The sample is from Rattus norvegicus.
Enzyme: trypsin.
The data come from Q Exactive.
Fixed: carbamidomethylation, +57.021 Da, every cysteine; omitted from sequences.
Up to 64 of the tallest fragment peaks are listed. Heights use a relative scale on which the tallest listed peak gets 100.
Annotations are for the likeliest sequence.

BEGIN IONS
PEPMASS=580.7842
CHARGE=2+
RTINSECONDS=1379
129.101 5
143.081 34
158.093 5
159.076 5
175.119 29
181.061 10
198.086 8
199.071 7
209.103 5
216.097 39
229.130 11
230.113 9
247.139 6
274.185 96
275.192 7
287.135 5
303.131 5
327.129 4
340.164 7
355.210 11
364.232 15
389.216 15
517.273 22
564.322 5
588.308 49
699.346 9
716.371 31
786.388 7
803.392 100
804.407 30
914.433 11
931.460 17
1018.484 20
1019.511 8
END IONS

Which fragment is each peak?
b2 143.081, y1-NH3 158.093, int. AS 159.076, y1 175.119, int. SQ-H2O 198.086, int. SQ 216.097, b3 230.113, y2 274.185, int. ASQ 287.135, int. SQS 303.131, b4-H2O 340.164, y3 389.216, y4 517.273, y5 588.308, y6-NH3 699.346, y6 716.371, y7 803.392, y8-NH3 914.433, y8 931.460, y9 1018.484

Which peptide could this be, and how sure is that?
AASQSQAQDVR
Confidence: almost certain, 99%
Close rivals: n/a

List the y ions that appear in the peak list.
y1, y2, y3, y4, y5, y6, y7, y8 and y9.